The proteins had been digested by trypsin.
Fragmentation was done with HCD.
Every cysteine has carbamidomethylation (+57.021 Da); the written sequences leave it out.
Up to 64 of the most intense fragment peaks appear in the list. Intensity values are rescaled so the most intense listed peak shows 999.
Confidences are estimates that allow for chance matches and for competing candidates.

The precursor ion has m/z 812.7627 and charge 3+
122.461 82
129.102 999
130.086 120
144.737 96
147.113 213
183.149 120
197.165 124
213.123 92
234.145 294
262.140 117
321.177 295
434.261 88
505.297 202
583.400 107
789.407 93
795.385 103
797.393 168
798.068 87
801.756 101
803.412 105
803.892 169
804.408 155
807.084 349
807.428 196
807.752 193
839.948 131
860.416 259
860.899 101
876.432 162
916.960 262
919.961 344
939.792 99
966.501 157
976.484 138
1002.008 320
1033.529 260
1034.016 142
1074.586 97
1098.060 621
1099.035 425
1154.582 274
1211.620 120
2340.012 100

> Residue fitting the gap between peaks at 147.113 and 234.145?
The gap is 87.032, which matches serine (S), residue mass 87.032.

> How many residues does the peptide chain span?
22 residues.

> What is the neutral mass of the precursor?
Multiplying (m/z − 1.00728) by 3 gives a neutral mass of 2435.266 Da.

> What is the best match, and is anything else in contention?
* KIENLCAMGFDRNAVIVALSSK | 99%

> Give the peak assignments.
* 129.102 = y1-H2O+
* 130.086 = y1-NH3+
* 147.113 = y1+
* 234.145 = y2+
* 321.177 = y3+
* 434.261 = y4+
* 505.297 = y5+
* 807.084 = parent-NH3+++
* 839.948 = y16++
* 860.416 = b15++
* 916.960 = b16++
* 919.961 = y17++
* 966.501 = b17++
* 1002.008 = b18++
* 1033.529 = y19++
* 1098.060 = y20++
* 1154.582 = y21++

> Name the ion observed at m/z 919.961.
The peak at m/z 919.961 belongs to y17++, i.e. the last 17 residues (CAMGFDRNAVIVALSSK), charge 2+.

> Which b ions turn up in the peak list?
b15, b16, b17 and b18.

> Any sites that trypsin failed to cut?
Missed after K1 and R12; count 2.